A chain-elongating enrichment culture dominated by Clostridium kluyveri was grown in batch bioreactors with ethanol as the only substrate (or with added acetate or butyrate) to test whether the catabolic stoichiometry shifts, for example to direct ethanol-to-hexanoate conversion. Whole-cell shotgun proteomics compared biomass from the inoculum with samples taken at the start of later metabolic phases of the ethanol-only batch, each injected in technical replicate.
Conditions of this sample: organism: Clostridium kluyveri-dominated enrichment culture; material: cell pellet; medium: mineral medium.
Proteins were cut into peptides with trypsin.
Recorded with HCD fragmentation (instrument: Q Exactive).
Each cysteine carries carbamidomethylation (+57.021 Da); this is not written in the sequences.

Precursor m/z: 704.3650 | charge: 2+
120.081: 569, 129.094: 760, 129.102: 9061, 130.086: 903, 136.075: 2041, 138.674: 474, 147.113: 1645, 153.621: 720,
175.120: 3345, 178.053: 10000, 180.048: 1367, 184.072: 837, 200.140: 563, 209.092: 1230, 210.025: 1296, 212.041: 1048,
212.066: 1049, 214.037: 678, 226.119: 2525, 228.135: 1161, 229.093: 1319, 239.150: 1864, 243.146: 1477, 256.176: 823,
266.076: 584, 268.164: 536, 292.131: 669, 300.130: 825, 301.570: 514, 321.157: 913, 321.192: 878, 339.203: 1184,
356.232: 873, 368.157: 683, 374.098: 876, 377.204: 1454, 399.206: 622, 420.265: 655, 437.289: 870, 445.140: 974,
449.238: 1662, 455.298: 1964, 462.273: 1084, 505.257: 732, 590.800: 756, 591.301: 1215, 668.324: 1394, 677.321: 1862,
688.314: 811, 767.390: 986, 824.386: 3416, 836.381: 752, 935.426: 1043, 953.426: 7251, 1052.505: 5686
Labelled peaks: 120.081 (F immonium) | 175.120 (y(1)+) | 200.140 (a(2)+) | 228.135 (b(2)+) | 339.203 (b(3)-NH3+) | 356.232 (b(3)+) | 437.289 (b(4)-H2O+) | 455.298 (b(4)+) | 590.800 (y(10)++) | 677.321 (y(6)+) | 824.386 (y(7)+) | 935.426 (y(8)-H2O+) | 953.426 (y(8)+) | 1052.505 (y(9)+)
Ranked matches: {"LNKVEFGTENTR": 0.99}
Chemical formula: C60H98N18O21; Calculated monoisotopic mass: 1406.7154 Da; Precursor mass error: +0.0 ppm; Matched intensity: 34%; Bonds covered: 6 of 11; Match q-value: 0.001; Precursor neutral mass: 1406.715 Da
Probable co-eluting peptide: NNADQVVYQTEK [z=2] - 147.113 (y(1)+) | 229.093 (b(2)+) | 300.130 (b(3)+) | 377.204 (y(3)+) | 668.324 (y(5)+) | 767.390 (y(6)+)